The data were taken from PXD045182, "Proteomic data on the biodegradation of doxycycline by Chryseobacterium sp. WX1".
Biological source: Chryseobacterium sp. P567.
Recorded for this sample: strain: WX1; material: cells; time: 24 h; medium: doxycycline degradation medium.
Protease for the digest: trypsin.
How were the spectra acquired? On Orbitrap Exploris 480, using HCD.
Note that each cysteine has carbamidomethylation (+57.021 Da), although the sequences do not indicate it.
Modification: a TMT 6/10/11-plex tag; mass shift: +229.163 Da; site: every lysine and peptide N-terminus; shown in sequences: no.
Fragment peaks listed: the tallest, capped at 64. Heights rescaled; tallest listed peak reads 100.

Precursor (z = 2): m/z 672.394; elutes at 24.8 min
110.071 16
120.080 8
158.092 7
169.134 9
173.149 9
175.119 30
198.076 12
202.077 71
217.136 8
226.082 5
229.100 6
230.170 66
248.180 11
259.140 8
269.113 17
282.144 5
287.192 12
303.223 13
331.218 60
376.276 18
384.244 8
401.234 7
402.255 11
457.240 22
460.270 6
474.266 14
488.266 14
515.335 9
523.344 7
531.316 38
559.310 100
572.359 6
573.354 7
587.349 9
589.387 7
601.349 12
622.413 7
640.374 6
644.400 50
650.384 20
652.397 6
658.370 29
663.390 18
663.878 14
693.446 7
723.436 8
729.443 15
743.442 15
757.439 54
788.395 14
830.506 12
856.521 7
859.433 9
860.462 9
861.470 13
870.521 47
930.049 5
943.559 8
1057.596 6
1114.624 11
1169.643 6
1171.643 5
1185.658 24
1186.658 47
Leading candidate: GNSIGVLPTTR, probability 99%
Modified residues: only the fixed ones; Elemental formula: C55[13C]4H103N16[15N]O18; Calculated monoisotopic mass: 1342.7772 Da; Matched intensity: 38%; Bonds covered: 8 of 10; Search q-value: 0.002; Protein: SusC/RagA family TonB-linked outer membrane protein (AOB46_06790, A0A0N0IX52); Order taken from the database: P8-T10
Identified fragments: 175.119 = y1 | 474.266 = y4 | 587.349 = y5 | 743.442 = y7 | 856.521 = y8 | 943.559 = y9 | 1057.596 = y10 | 287.192 = b1 | 401.234 = b2 | 488.266 = b3 | 601.349 = b4 | 658.370 = b5 | 757.439 = b6 | 870.521 = b7 | 158.092 = y1-NH3 | 259.140 = y2-NH3 | 457.240 = y4-NH3 | 460.270 = a3 | 573.354 = a4 | 729.443 = a6 | 663.390 = precursor-H2O^2+ | 663.878 = precursor-NH3^2+ | 230.170 = intact tag